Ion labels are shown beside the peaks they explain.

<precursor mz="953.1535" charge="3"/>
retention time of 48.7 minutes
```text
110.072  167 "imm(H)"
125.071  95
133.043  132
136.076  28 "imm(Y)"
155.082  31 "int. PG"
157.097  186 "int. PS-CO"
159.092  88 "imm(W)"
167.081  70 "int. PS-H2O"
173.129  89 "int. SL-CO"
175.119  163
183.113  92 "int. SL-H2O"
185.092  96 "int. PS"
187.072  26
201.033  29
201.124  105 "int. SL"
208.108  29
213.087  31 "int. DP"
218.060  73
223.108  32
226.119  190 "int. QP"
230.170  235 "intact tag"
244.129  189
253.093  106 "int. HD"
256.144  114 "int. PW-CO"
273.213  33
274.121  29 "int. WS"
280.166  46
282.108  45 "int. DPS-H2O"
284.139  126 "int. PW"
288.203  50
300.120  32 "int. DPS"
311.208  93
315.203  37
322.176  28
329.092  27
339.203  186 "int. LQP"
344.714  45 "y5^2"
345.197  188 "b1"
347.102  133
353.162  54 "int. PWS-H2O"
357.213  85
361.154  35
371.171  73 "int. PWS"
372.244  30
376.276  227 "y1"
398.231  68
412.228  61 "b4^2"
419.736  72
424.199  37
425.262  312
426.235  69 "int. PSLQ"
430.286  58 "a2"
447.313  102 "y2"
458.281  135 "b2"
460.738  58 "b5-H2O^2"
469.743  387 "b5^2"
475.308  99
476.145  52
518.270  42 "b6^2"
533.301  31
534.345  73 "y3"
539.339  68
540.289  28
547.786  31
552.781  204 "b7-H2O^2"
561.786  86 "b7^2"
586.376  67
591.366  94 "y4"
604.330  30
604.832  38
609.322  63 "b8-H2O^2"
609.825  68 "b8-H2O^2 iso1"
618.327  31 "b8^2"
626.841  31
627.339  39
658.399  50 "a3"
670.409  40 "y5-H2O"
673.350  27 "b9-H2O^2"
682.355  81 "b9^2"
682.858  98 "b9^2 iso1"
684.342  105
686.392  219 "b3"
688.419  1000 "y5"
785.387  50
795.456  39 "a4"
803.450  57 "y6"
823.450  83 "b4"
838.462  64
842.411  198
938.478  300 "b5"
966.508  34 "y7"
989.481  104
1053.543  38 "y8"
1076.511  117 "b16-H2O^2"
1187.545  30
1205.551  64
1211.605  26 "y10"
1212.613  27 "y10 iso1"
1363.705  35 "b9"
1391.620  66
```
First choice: (tmt)-DIK(succ)HDPSLQPWSASYDPGSAK(tmt)
Confidence: 75%
Other contenders: other, 25%
Measured neutral mass: 2856.439 Da

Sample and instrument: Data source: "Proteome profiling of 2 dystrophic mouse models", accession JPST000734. Organism(s): Mus musculus. Sample details: strain: C57BL/6 background; material: tibialis anterior muscle; health: mixed: healthy and Duchenne muscular dystrophy models; time: 16 weeks of age; multiplexed genotypes: wild type, mdx, mdx52 (3 mice each); fraction: IEF fraction 19. Proteins were subjected to digestion with trypsin. Fragmentation by HCD; spectra measured on Q Exactive.